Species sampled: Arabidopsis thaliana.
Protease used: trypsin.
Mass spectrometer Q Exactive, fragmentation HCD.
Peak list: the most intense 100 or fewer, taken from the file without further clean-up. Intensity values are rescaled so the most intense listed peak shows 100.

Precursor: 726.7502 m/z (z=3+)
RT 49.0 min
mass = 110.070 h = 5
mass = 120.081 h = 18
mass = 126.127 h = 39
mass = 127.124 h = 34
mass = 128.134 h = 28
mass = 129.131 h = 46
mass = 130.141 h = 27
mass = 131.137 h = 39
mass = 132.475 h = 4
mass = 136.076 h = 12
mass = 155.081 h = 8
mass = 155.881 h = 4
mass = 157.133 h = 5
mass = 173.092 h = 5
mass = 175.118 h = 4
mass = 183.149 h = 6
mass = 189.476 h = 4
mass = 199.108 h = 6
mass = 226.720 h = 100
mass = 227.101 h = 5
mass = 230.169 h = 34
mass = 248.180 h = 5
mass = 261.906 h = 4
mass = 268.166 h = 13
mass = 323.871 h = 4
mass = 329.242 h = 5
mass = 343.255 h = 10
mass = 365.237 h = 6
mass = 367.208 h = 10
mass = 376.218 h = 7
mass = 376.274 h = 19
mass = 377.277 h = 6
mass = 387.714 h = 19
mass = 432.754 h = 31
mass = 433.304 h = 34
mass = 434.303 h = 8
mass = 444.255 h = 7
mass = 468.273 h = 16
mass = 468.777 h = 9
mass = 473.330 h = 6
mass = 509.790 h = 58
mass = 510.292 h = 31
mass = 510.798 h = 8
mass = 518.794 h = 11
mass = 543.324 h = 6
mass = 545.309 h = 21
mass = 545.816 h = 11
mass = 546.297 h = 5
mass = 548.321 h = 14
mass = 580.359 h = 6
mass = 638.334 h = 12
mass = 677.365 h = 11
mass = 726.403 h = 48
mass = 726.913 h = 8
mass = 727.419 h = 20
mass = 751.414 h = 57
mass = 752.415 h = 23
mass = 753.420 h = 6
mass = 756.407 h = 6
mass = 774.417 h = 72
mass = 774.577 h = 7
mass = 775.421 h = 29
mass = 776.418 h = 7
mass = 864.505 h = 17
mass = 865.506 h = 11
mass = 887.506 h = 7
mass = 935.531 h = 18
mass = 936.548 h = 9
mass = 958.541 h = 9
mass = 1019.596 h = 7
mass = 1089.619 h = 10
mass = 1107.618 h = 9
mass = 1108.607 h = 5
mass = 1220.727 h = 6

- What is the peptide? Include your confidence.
  [TMT6plex]-TGYSLLATALALPEDGK[TMT6plex]
Probability: 99%

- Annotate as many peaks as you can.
  y5 (774.417) | b5 (751.414) | reporter (129.131) | reporter (131.137) | reporter (126.127) | y2 (433.304) | whole tag (230.169) | reporter (127.124) | y5 13C (775.421) | reporter (128.134) | reporter (130.141) | b5 13C (752.415) | y1 (376.274) | y5^2 (387.714) | b7 (935.531) | b6 (864.505) | y3 (548.321) | Y immonium (136.076) | b4 (638.334) | b6 13C (865.506) | y4 (677.365) | b9-H2O (1089.619) | b7 13C (936.548) | b9 (1107.618) | y7 (958.541) | y2 13C (434.303) | int. AT-H2O (155.081) | y6 (887.506) | y6^2 (444.255) | y5 13C2 (776.418) | y14^3 (543.324) | b10 (1220.727) | int. PE-CO (199.108) | b5 13C2 (753.420) | y5-H2O (756.407) | y1 13C (377.277) | int. PE (227.101) | b9 13C (1108.607) | int. AT (173.092)